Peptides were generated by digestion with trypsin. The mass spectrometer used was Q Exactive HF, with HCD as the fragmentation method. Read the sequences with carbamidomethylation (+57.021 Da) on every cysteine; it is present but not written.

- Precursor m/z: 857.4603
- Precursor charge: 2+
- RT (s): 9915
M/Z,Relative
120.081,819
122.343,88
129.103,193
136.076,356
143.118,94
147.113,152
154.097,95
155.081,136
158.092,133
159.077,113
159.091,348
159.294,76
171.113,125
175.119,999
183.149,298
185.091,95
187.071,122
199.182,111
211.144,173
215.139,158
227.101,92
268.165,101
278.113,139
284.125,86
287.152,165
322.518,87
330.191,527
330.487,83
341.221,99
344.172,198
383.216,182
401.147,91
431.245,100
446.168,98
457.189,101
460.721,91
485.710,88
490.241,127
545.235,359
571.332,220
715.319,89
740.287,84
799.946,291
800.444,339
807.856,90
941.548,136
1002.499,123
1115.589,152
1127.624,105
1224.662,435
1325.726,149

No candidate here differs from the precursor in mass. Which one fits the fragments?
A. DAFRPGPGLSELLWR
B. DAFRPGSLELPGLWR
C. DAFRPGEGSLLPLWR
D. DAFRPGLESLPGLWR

Which one? C, DAFRPGEGSLLPLWR. Ion matches (b and y): 6 for A, 6 for B, 8 for C and 6 for D.

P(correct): 99%
Peak identities: {"175.12": "y1", "120.08": "immonium F", "1224.66": "y11", "159.09": "immonium W", "800.44": "y14++ isotope", "183.15": "LP-CO internal", "799.95": "y14++", "571.33": "y4", "344.17": "y2-NH3", "211.14": "LP internal", "155.08": "PG internal", "941.55": "y8", "158.09": "y1-NH3", "490.24": "b4", "187.07": "b2", "159.08": "a2", "1127.62": "y10", "284.13": "PGE internal"}